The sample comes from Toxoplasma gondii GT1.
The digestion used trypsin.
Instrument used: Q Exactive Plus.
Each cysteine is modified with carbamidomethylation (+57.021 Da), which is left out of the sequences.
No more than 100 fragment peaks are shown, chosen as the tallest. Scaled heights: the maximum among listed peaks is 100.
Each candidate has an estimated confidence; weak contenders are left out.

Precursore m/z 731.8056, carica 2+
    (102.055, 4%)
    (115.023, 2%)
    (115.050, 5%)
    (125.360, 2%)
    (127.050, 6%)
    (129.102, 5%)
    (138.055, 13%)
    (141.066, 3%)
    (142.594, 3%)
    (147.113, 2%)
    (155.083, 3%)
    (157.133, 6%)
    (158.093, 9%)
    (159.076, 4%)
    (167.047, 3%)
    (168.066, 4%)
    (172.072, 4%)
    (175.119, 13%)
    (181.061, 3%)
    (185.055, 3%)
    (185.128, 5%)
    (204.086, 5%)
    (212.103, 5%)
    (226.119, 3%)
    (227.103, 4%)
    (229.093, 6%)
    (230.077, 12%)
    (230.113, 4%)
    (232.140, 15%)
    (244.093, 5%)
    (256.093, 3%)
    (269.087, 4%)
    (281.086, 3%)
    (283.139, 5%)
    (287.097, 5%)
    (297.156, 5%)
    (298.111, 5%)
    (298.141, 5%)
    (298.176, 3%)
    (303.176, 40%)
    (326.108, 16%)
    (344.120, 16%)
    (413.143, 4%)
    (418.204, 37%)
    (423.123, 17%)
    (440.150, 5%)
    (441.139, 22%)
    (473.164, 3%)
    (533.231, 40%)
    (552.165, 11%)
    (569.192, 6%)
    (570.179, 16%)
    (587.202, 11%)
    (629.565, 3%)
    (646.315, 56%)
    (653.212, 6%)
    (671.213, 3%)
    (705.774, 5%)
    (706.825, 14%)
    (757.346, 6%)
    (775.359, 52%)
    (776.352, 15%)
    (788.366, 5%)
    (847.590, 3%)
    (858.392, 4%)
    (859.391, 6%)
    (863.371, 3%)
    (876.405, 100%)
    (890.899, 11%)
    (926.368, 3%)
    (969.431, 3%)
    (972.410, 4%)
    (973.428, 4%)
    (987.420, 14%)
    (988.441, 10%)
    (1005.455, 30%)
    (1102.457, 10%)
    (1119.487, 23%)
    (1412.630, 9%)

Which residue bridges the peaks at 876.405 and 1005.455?
That is a gap of 129.050, so it matches glutamate (E) (residue mass 129.043).

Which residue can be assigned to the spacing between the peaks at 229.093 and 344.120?
The residue mass of aspartate (D) is 115.027, which matches the gap of 115.027.

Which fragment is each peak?
m/z 175.119: y1 +R
m/z 232.140: y2 +G
m/z 303.176: y3 +A
m/z 418.204: y4 +D
m/z 533.231: y5 +D
m/z 646.315: y6 +L
m/z 775.359: y7 +E
m/z 876.405: y8 +T
m/z 1005.455: y9 +E
m/z 1119.487: y10 +N
m/z 115.050: b2 +GG
m/z 172.072: b3 +G
m/z 229.093: b4 +G
m/z 344.120: b5 +D
m/z 587.202: b7 +NE
m/z 158.093: y1-NH3
m/z 757.346: y7-H2O
m/z 858.392: y8-H2O
m/z 1102.457: y10-NH3
m/z 326.108: b5-H2O
m/z 440.150: b6-H2O
m/z 441.139: b6-NH3
m/z 569.192: b7-H2O
m/z 570.179: b7-NH3
m/z 230.077: int(DN)
m/z 244.093: int(NE)
m/z 287.097: int(GDN)
m/z 102.055: imm. E

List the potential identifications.
1. GGGGDNETELDDAGR (prob. 99%)

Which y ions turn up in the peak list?
y1, y2, y3, y4, y5, y6, y7, y8, y9 and y10.

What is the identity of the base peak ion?
m/z 876.405: y8, the last 8 residues (TELDDAGR), charge 1+.